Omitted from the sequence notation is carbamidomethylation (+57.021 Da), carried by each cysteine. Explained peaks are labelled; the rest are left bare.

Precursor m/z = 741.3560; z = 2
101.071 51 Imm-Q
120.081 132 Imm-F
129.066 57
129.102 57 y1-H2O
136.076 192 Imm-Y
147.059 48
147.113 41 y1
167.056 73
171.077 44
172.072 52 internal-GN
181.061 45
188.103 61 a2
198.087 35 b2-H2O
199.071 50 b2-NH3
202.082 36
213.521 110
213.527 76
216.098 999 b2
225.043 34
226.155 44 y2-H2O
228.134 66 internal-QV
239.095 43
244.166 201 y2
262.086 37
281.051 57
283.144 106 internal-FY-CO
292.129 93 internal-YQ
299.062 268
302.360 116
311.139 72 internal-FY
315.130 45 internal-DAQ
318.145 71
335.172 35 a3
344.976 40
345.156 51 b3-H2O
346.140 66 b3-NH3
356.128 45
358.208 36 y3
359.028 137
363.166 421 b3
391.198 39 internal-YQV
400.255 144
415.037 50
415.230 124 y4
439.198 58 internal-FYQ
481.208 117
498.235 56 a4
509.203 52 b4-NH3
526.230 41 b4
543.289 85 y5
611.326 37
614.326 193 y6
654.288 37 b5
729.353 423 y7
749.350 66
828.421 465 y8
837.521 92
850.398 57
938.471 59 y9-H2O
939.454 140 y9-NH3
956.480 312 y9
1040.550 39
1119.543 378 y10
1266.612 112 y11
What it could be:
1. TNFYQVDAQGNPK (confidence 99%)
Elemental formula: C65H96N18O22
Theoretical neutral mass: 1480.6947 Da
Mass error: +1.9 ppm

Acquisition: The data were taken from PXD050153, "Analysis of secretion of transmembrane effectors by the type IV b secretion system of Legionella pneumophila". The biological material was derived from Legionella pneumophila. The proteins underwent trypsin digestion. Instrument used: Q Exactive. Fragmentation used: HCD.